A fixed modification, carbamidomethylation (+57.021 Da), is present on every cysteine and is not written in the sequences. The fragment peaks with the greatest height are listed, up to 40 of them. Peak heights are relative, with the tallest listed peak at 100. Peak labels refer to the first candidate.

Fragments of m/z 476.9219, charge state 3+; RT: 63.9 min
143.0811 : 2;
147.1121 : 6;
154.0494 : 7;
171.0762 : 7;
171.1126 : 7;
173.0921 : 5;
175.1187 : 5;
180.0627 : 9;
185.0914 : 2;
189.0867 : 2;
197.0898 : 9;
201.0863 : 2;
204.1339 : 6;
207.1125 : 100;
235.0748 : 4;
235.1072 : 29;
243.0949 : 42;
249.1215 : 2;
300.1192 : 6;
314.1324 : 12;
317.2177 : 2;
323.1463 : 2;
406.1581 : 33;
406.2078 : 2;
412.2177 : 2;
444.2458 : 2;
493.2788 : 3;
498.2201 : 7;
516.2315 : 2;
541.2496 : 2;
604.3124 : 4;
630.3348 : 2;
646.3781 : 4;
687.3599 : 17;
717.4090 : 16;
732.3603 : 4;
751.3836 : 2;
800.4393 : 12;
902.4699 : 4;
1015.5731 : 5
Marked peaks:
- 147.1121: y1
- 171.1126: a2
- 493.2788: y4
- 498.2201: b5-H2O
- 516.2315: b5
- 630.3348: y5
- 687.3599: y6
- 800.4393: y7
Best hit: PTSETIIGHQFAK (strong, 90%)
Modified residues: none
Formula: C64H101N17O20
Theoretical neutral mass: 1427.7409 Da
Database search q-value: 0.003
Protein: Proline--tRNA ligase (proS, Q6MIW2)
Location: 121-133
Taxon: Bdellovibrio bacteriovorus
Precursor neutral mass: 1427.744 Da

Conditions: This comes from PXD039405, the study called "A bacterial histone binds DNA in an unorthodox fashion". Experimental condition: organism: Bdellovibrio bacteriovorus; material: cells; extract: whole cell extract; method: Q Exactive, HCD, 120 min gradient. Proteolysis was carried out with trypsin. MS/MS fragmentation: HCD.